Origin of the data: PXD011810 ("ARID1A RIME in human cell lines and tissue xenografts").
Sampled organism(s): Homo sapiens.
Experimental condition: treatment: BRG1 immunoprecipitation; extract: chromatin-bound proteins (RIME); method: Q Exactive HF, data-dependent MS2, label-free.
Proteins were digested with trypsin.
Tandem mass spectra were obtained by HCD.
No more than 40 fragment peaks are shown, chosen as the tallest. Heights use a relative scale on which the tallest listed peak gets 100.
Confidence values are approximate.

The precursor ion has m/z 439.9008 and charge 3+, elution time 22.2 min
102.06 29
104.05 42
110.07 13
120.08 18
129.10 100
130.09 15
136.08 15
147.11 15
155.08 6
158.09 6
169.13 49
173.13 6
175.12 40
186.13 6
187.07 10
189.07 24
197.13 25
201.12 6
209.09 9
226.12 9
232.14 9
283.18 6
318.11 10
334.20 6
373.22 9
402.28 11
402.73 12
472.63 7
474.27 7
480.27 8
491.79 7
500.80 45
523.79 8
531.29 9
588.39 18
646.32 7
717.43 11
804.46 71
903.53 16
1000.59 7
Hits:
- MGEPVSESVVKR (high)
Modified residues: none | Monoisotopic mass: 1316.6758 Da | Mass error: +3.6 ppm | Cleavages seen: 8 of 11 | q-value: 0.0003 | Species: Homo sapiens | Residues the ladder does not order: M1-G2, S8-V9, V10-K11
Labelled peaks:
E immonium	102.06
M immonium	104.05
y1-NH3	158.09
internal PV-CO	169.13
y1	175.12
internal GE	187.07
b2	189.07
internal PV	197.13
b3	318.11
y9+++	334.20
y3	402.28
y7++	402.73
y9-H2O++	491.79
y9++	500.80
y5	588.39
y6	717.43
y7	804.46
y8	903.53
y9	1000.59